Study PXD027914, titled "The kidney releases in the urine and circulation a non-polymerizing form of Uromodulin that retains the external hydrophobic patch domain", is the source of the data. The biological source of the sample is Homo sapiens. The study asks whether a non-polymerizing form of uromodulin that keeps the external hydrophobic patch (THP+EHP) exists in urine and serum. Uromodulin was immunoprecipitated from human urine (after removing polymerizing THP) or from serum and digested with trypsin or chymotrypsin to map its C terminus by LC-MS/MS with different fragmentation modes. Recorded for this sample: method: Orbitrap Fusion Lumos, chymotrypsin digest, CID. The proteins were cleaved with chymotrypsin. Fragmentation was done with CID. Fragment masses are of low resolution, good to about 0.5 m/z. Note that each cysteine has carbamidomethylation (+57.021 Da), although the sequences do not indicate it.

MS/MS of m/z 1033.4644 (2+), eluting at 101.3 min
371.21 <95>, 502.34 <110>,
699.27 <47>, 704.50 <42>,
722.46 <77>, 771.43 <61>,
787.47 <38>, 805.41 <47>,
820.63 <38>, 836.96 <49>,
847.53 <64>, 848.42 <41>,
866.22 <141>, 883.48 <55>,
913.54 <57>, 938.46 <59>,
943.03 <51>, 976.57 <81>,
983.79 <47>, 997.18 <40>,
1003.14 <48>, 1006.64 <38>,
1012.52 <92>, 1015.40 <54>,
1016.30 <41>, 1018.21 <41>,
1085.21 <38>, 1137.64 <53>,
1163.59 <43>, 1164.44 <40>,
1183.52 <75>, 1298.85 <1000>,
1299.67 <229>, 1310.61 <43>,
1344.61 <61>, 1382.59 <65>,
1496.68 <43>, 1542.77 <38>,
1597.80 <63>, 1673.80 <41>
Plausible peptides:
1. AHSILTVSEEEWNTGETY (85%)
Mods: none
Elemental formula: C90H132N22O34
Intensity explained: 14%
Precursor neutral mass: 2064.914 Da
Assignments: 704.50 b7-H2O; 722.46 b7; 938.46 b9; 943.03 b17²⁺; 1344.61 y11; 1382.59 b12; 1496.68 b13; 1597.80 b14